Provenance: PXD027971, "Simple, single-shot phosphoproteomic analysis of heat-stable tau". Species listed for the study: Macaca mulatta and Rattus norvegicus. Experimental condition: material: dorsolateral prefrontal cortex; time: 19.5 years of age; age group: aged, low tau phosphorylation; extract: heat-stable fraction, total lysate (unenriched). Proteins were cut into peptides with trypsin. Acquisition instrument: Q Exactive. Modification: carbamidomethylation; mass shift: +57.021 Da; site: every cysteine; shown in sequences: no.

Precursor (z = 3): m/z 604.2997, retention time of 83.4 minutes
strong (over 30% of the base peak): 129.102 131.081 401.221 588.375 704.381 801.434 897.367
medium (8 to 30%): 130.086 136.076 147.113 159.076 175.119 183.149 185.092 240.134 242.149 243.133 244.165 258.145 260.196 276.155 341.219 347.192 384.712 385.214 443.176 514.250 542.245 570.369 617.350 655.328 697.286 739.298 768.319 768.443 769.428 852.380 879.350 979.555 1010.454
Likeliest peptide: SASAQHDAELPSEEVLK
How sure: 99%
Other possibilities: none close
Modifications: none | Calculated mass: 1809.8745 Da | Precursor mass error: +1.5 ppm | Share of listed intensity explained: 65% | Bonds covered: 9 of 16 | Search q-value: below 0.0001
Annotation: 129.102 y1-H2O, 130.086 y1-NH3, 131.081 a2, 147.113 y1, 159.076 b2, 185.092 int PS, 243.133 int EL, 260.196 y2, 401.221 y7(2+), 443.176 int PSEE, 542.245 int PSEEV, 617.350 y5, 655.328 int PSEEVL, 697.286 b7, 704.381 y6, 768.319 b8, 801.434 y7, 879.350 b9-H2O, 897.367 b9, 1010.454 b10